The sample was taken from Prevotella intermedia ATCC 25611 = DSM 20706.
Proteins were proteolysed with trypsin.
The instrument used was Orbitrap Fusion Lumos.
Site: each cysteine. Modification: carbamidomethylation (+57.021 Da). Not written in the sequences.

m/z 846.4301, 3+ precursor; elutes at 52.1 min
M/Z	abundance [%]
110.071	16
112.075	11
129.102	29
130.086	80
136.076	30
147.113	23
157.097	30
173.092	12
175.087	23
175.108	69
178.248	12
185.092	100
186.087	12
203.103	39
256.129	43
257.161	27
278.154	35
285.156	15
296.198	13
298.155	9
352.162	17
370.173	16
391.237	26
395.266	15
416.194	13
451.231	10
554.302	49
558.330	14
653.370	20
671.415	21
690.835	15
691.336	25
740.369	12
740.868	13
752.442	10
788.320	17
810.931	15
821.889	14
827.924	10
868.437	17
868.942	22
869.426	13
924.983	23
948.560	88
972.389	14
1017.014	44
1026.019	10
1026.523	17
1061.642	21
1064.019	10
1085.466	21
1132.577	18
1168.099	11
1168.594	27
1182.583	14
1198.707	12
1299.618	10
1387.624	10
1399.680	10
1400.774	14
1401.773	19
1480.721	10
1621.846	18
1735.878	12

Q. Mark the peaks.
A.
110.071: immonium H
129.102: y_1-18
130.086: y_1-17
136.076: immonium Y
147.113: y_1
157.097: int(GV)
173.092: int(TA)
175.108: a_2
185.092: b_2-18
186.087: int(AGG)
203.103: b_2
256.129: b_3-18
278.154: y_2
285.156: int(AGGV)
296.198: int(PVV)
370.173: b_5-18
391.237: y_3
395.266: int(PVVV)
416.194: int(GGVW[Oxidation])
554.302: y_4
558.330: int(PVVVY)
653.370: y_5
671.415: int(PVVVYL)
752.442: y_6
810.931: y_14(2+)
868.437: y_15(2+)
868.942: y_15(2+) iso1
924.983: y_16(2+)
948.560: y_8
1017.014: y_17-18(2+)
1026.019: y_17(2+)
1026.523: y_17(2+) iso1
1061.642: y_9
1132.577: y_20(2+)
1168.099: y_21(2+)
1168.594: y_21(2+) iso1
1198.707: y_10
1400.774: y_12
1401.773: y_12 iso1
1735.878: y_15

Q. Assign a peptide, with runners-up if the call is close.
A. TTAGGVW[Oxidation]LDGYSDHLPVVVYLMK
Estimated confidence: good, 90%

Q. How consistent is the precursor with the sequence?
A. By calculation the m/z is 846.4297, which means an error of +0.5 ppm.

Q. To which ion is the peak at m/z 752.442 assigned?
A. Peak m/z 752.442 -> y_6: the last 6 residues (VVYLMK), charge 1+.

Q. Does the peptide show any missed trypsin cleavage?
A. It has none.